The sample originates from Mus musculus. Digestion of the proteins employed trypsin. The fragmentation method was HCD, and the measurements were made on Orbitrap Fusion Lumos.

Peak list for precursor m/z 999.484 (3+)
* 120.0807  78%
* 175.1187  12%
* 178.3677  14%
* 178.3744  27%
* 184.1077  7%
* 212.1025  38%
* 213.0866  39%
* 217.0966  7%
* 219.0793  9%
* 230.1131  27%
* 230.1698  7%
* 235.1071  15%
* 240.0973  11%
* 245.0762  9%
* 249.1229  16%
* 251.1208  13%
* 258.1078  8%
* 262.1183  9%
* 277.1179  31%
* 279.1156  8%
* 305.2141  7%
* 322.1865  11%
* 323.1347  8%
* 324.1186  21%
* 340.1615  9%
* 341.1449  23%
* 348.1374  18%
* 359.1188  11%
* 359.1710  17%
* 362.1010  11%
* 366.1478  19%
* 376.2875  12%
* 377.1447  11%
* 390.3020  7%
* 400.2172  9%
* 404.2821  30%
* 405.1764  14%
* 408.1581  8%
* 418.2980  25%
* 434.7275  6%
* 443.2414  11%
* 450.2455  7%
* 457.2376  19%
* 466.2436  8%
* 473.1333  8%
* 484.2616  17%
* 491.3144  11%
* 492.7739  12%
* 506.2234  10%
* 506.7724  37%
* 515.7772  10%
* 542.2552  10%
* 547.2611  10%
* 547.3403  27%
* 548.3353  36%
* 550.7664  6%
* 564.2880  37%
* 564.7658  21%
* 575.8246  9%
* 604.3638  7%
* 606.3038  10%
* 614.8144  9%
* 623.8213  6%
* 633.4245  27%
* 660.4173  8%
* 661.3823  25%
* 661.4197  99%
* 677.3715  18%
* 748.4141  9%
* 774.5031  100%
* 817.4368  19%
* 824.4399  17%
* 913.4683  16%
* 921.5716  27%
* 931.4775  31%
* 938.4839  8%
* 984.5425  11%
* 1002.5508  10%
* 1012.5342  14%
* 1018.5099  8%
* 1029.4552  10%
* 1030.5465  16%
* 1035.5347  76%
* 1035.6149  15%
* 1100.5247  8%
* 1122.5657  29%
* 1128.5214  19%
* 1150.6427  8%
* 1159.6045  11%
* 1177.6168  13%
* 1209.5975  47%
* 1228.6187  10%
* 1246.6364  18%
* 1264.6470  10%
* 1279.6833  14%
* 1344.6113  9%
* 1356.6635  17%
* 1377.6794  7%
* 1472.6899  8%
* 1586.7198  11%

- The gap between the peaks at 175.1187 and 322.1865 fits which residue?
  The gap equals 147.0678 and corresponds to phenylalanine (F), which has a residue mass of 147.0684.

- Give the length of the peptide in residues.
  The peptide has 23 residues.

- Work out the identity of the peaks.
  y1 +R at 175.1187; y2 +F at 322.1865; y3 +Q at 450.2455; y4 +N at 564.2880; y5 +I at 677.3715; y6 +F at 824.4399; y7 +N at 938.4839; y8 +P at 1035.5347; y9 +S at 1122.5657; y10 +S at 1209.5975; y11 +F at 1356.6635; y13 +DD at 1586.7198; b1 +[TMTpro]-V at 404.2821; b2 +S at 491.3144; b3 +G at 548.3353; b4 +I at 661.4197; b5 +L at 774.5031; b6 +F at 921.5716; b7 +N at 1035.6149; b8 +D at 1150.6427; b9 +E at 1279.6833; y4-17 at 547.2611; y8-17 at 1018.5099; a1 at 376.2875; a4 at 633.4245; int(PN-28) at 184.1077; int(PN) at 212.1025; int(FS-18) at 217.0966; int(FS) at 235.1071; int(DE) at 245.0762; int(FN) at 262.1183; int(NDE) at 359.1188; int(PNF) at 359.1710; int(MDD) at 362.1010; int(FND) at 377.1447; immonium F at 120.0807; tag ion at 305.2141

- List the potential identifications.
  * [TMTpro]-VSGILFNDEMDDFSSPNFINQFR | secure